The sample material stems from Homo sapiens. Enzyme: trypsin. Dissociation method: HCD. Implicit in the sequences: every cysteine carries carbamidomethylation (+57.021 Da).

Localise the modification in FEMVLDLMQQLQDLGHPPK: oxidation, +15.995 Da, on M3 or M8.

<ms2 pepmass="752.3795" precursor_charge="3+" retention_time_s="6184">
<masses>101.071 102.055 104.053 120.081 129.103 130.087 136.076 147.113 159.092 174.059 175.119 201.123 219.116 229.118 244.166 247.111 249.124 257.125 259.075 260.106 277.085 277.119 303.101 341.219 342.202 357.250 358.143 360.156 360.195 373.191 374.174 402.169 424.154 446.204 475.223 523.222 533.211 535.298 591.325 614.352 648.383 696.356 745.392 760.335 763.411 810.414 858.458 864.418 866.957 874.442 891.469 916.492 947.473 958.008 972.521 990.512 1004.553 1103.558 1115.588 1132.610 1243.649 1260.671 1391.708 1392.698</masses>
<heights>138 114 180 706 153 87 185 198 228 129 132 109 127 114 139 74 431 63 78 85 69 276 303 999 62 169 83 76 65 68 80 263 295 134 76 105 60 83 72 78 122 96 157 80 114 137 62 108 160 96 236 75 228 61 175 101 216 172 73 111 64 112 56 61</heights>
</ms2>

The signal assigned to b3 at 424.154, y14++ at 810.414 and y15++ at 866.957 is compatible with M3 and not with M8. M3 carries the modification: FEM[Oxidation]VLDLMQQLQDLGHPPK.

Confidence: 99%
Peak labels: Imm-Q at 101.07, Imm-E at 102.06, Imm-M at 104.05, Imm-F at 120.08, y1-H2O at 129.10, y1-NH3 at 130.09, y1 at 147.11, int. LD-CO at 201.12, int. M[Oxidation]V-CO at 219.12, int. LD at 229.12, y2 at 244.17, int. M[Oxidation]V at 247.11, a2 at 249.12, int. QQ at 257.13, int. EM[Oxidation]-H2O at 259.08, int. MQ at 260.11, int. EM[Oxidation] at 277.09, b2 at 277.12, y3 at 341.22, int. LDL at 342.20, b3-CH4SO at 360.16, int. M[Oxidation]VL at 360.20, int. LMQ at 373.19, b3 at 424.15, int. M[Oxidation]VLD at 475.22, b4 at 523.22, y5 at 535.30, y6 at 648.38, y12++ at 696.36, y7 at 763.41, y14++ at 810.41, b7 at 864.42, y15++ at 866.96, y8-NH3 at 874.44, y8 at 891.47, y16++ at 916.49, y9 at 1004.55, y10-NH3 at 1115.59, y10 at 1132.61, y11-NH3 at 1243.65, y11 at 1260.67, y12 at 1391.71